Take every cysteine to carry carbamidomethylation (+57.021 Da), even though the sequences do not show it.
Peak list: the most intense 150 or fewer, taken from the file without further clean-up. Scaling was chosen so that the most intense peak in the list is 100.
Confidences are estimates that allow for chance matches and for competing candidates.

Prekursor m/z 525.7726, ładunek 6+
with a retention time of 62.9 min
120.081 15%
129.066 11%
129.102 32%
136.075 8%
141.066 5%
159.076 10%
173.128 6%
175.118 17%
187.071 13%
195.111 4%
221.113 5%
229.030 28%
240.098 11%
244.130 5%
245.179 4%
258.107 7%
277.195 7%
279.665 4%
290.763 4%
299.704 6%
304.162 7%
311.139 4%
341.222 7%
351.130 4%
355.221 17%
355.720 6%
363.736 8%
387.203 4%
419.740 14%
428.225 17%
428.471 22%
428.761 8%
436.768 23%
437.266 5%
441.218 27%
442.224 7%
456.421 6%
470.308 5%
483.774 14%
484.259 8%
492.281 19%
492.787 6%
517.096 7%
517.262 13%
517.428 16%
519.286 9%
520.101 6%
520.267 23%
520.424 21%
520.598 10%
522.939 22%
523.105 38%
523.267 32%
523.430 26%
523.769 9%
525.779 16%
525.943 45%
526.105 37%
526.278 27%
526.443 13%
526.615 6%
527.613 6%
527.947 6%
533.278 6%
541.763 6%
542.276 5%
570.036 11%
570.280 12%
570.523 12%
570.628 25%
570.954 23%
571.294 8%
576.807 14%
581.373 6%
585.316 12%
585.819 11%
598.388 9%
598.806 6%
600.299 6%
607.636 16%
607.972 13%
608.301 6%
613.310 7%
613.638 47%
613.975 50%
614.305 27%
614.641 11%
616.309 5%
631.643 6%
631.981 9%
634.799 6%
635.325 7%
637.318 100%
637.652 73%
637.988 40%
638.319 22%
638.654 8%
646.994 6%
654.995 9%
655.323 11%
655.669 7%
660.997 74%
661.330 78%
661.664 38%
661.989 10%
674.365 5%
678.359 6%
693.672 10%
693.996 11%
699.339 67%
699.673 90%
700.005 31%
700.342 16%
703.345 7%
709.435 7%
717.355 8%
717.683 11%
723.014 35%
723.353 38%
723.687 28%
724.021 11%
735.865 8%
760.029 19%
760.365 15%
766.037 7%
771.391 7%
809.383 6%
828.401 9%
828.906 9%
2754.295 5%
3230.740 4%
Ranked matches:
- KIRSLQEQADAAEERAGTLQRELDHER 90%
Mass error: -1.7 ppm; Explained intensity: 60%; Bond coverage: 12 of 26; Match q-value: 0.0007; Source protein: Isoform 5 of Tropomyosin alpha-1 chain (TPM1, P09493-5); Position in protein: 13-39; Taxon: Homo sapiens; Observed mass: 3148.592 Da
Labelled peaks: 129.066 [internal AG], 141.066 [internal GT-18], 159.076 [internal GT], 175.118 [y1], 187.071 [internal AD], 221.113 [y3(2+)], 240.098 [internal QE-18], 258.107 [internal QE], 299.704 [b5(2+)], 304.162 [y2], 355.221 [b6-17(2+)], 355.720 [b6-17(2+) 13C], 363.736 [b6(2+)], 419.740 [b7-17(2+)], 441.218 [y3], 442.224 [y3 13C], 470.308 [internal IRSL], 483.774 [b8-17(2+)], 492.281 [b8(2+)], 492.787 [b8(2+) 13C], 519.286 [b9-17(2+)], 522.939 [prec-17(6+)], 523.105 [prec-17(6+) 13C], 523.267 [prec-17(6+) 13C2], 523.430 [prec-17(6+) 13C3], 541.763 [y8(2+)], 570.628 [y14(3+)], 576.807 [b10-17(2+)], 581.373 [b5-17], 585.316 [b10(2+)], 585.819 [b10(2+) 13C], 613.638 [y15(3+)], 613.975 [y15(3+) 13C], 614.305 [y15(3+) 13C2], 614.641 [y15(3+) 13C3], 637.318 [y16(3+)], 637.652 [y16(3+) 13C], 637.988 [y16(3+) 13C2], 638.319 [y16(3+) 13C3], 660.997 [y17(3+)], 661.330 [y17(3+) 13C], 661.664 [y17(3+) 13C2], 699.339 [y18(3+)], 699.673 [y18(3+) 13C], 700.005 [y18(3+) 13C2], 700.342 [y18(3+) 13C3], 709.435 [b6-17], 723.014 [y19(3+)], 723.353 [y19(3+) 13C], 723.687 [y19(3+) 13C2], 724.021 [y19(3+) 13C3]

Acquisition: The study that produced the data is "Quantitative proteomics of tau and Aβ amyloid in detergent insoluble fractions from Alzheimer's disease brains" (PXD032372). Species sampled: Homo sapiens. The sample: material: frontal cortex; clinical group: Alzheimer's disease. Enzyme used for proteolysis: Lys-N. Mass spectrometer: Orbitrap Eclipse. Fragmentation method: HCD.